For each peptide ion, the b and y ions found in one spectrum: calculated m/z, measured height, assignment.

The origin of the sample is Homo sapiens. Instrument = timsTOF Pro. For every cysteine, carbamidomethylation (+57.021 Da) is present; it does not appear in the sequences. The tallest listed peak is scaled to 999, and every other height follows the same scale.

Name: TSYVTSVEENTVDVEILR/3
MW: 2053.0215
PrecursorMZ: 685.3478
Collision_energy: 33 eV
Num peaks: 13
352.150 639 b3
401.287 307 y3
451.219 518 b4
530.330 311 y4
552.266 457 b5
629.398 676 y5
639.298 93 b6
744.425 999 y6
843.493 615 y7
944.541 206 y8
1058.584 315 y9
1110.495 429 b10
1187.627 226 y10

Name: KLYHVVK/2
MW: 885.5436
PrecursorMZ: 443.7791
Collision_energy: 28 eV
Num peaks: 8
345.250 347 y3
405.250 485 b3
482.309 313 y4
542.309 368 b4
641.377 188 b5
645.372 999 y5
740.445 460 b6
758.456 527 y6

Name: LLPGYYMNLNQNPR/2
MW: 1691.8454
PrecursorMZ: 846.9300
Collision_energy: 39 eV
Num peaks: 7
628.316 744 y5
741.400 540 y6
838.417 999 b7
855.443 81 y7
986.484 440 y8
1149.547 397 y9
1307.645 236 b11

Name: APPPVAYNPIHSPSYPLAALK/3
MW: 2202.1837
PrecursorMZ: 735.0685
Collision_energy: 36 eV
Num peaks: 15
260.197 734 y2
462.271 646 b5
480.282 510 y9^2
579.309 435 b11^2
592.327 510 y11^2
612.408 659 y6
775.471 482 y7
810.414 999 b8
901.467 707 b17^2
959.556 883 y9
969.528 619 y18^2
1018.054 883 y19^2
1020.551 584 b10
1046.588 326 y10
1183.647 517 y11

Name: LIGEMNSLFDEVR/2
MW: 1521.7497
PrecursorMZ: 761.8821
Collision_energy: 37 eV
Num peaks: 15
284.197 999 b3
413.239 564 b4
518.257 862 y4
544.280 628 b5
665.325 580 y5
745.355 862 b7
778.409 596 y6
858.439 185 b8
865.441 967 y7
979.484 814 y8
1005.507 201 b9
1110.525 540 y9
1239.567 733 y10
1296.589 709 y11
1409.673 72 y12

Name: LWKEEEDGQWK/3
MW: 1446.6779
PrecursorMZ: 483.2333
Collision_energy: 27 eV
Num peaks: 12
333.192 430 y2
408.200 817 b6^2
518.272 635 y4
574.765 999 y9^2
633.299 853 y5
667.804 824 y10^2
686.351 539 b5
762.342 722 y6
815.393 496 b6
891.384 940 y7
1020.427 547 y8
1148.522 525 y9

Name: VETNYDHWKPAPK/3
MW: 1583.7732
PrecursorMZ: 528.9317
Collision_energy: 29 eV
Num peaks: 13
244.166 548 y2
412.255 579 y4
432.248 597 y7^2
489.761 579 y8^2
540.350 248 y5
571.293 482 y9^2
628.315 411 y10^2
678.838 999 y11^2
726.430 283 y6
743.360 385 y12^2
863.489 212 y7
978.516 402 y8
1141.579 234 y9

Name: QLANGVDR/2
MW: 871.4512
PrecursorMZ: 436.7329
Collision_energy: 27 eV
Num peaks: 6
290.146 268 y2
389.214 336 y3
446.236 710 y4
560.279 740 y5
631.316 999 y6
744.400 582 y7

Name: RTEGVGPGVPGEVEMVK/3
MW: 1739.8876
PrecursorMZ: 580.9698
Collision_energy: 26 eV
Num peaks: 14
377.696 431 b8^2
387.199 402 b3
444.728 666 y8^2
543.289 551 b5
599.810 999 y12^2
600.310 993 b6
605.333 781 y5
649.345 316 y13^2
734.375 413 y6
754.384 970 b8
791.397 591 y7
853.453 643 b9
888.450 758 y8
1044.539 655 y10

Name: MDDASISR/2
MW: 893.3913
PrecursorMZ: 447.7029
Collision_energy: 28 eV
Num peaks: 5
362.102 860 b3
462.267 583 y4
533.304 878 y5
648.331 907 y6
763.358 999 y7

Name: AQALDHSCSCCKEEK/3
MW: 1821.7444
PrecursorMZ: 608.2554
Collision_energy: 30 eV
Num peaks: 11
405.198 488 y3
533.293 589 y4
662.758 976 y10^2
693.324 225 y5
720.271 813 y11^2
776.813 821 y12^2
812.332 837 y13^2
853.354 534 y6
1100.417 596 y8
1130.435 689 b10
1187.449 999 y9

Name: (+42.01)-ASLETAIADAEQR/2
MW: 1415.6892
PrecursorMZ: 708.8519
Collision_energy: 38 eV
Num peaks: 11
201.087 308 b2
303.178 237 y2
314.171 143 b3
432.220 172 y3
503.257 253 y4
544.261 223 b5
618.284 182 y5
689.321 999 y6
802.405 586 y7
873.442 611 y8
1103.533 47 y10